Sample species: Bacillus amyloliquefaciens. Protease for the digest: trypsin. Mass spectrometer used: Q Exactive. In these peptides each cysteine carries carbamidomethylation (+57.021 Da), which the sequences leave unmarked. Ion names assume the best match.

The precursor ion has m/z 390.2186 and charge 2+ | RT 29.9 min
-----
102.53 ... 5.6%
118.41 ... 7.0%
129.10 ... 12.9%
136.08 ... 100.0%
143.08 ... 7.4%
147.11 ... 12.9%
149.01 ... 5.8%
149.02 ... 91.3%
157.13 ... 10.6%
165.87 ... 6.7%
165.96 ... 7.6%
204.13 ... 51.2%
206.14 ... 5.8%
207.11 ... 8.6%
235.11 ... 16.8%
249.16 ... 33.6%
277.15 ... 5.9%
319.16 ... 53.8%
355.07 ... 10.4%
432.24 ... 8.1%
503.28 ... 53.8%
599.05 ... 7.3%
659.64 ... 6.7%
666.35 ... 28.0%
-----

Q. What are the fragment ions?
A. 129.10 y1-H2O; 136.08 imm Y; 147.11 y1; 204.13 y2; 207.11 internal YA-CO; 235.11 internal YA; 249.16 a2; 277.15 b2; 319.16 y3; 432.24 y4; 503.28 y5; 666.35 y6

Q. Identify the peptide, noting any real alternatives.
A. IYAIDGK - almost certain, 99%

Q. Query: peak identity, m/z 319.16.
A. At m/z 319.16: y3, corresponding to the last 3 residues (DGK), charge 1+.